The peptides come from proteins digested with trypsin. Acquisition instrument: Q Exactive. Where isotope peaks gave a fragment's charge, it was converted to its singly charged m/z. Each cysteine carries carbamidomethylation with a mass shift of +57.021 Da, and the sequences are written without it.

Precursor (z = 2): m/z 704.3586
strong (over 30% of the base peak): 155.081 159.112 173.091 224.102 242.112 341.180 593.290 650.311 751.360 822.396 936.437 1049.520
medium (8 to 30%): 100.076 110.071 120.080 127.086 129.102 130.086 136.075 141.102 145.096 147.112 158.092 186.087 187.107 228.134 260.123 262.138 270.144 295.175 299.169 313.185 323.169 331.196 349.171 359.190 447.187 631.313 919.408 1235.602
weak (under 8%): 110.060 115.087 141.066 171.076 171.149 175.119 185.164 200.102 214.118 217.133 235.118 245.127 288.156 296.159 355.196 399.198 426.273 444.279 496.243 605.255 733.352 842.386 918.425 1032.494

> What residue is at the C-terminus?
K (lysine).

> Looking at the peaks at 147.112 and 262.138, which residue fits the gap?
The gap equals 115.026 and corresponds to aspartate (D), which has a residue mass of 115.027.

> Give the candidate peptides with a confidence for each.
{"ATSVINATGPFSDK": "99%"}

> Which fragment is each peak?
Imm-F: 120.08
y1-H2O: 129.10
y1-NH3: 130.09
a2: 145.10
y1: 147.11
b2-H2O: 155.08
NA-CO internal: 158.09
SV-CO internal: 159.11
b2: 173.09
NA internal: 186.09
SV internal: 187.11
PF-CO internal: 217.13
IN internal: 228.13
b3-H2O: 242.11
PF internal: 245.13
b3: 260.12
y2: 262.14
TSV-H2O internal: 270.14
TSV internal: 288.16
INA internal: 299.17
a4: 331.20
b4-H2O: 341.18
y3: 349.17
b4: 359.19
PFSD internal: 447.19
y4: 496.24
y5: 593.29
y6: 650.31
y7-H2O: 733.35
y7: 751.36
y8: 822.40
y9-H2O: 918.43
y9-NH3: 919.41
y9: 936.44
y10-NH3: 1032.49
y10: 1049.52

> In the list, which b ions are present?
b2, b3 and b4.